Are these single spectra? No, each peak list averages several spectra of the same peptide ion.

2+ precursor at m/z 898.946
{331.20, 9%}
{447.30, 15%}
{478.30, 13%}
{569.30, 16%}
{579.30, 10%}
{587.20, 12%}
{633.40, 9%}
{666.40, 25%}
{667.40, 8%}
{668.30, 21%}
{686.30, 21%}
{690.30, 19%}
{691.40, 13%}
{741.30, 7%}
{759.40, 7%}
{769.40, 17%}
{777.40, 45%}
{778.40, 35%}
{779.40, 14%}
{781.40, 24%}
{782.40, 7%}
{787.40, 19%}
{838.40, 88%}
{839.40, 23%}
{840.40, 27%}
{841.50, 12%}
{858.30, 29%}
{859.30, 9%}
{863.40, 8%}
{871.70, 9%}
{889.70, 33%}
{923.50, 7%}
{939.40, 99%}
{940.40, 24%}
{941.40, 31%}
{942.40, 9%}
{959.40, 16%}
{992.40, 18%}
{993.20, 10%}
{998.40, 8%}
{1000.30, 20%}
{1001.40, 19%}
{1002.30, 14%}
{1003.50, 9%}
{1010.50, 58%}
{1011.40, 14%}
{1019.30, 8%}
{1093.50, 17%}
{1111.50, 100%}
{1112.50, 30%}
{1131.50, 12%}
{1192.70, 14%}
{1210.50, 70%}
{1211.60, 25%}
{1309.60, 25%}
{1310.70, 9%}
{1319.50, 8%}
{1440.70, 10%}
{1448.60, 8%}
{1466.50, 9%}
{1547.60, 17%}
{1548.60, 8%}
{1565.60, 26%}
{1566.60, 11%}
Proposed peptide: GEGLMVVTATGDSTFVGR - confident
PTMs: none
Molecular formula: C76H125N21O27S
Backbone bonds with an ion: 14 of 17
Protein's organism: Schizosaccharomyces pombe
Order not shown by the fragments: G1-G3, G17-R18
Assignments:
331.20: y3 +VGR
478.30: y4 +F
579.30: y5 +T
666.40: y6 +S
781.40: y7 +D
838.40: y8 +G
939.40: y9 +T
1010.50: y10 +A
1111.50: y11 +T
1210.50: y12 +V
1309.60: y13 +V
1440.70: y14 +M
777.40: y15++ +L
587.20: b6
686.30: b7 +V
787.40: b8 +T
858.30: b9 +A
959.40: b10 +T
1131.50: b12 +GD
1319.50: b14 +ST
1466.50: b15 +F
1565.60: b16 +V
992.40: y10-H2O
1093.50: y11-H2O
569.30: b6-H2O
668.30: b7-H2O
769.40: b8-H2O
840.40: b9-H2O
941.40: b10-H2O
998.40: b11-H2O
1448.60: b15-H2O
1547.60: b16-H2O
759.40: a8
889.70: prec-H2O++
667.40: y6 iso1
782.40: y7 iso1
839.40: y8 iso1
841.50: b9-H2O iso1
859.30: b9 iso1
940.40: y9 iso1
942.40: b10-H2O iso1
1011.40: y10 iso1
1112.50: y11 iso1
1211.60: y12 iso1
1310.70: y13 iso1
1548.60: b16-H2O iso1
1566.60: b16 iso1

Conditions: The sample was taken from Schizosaccharomyces pombe. The data were collected using CID fragmentation. Fragments were measured at unit resolution, so match them within 0.5 m/z.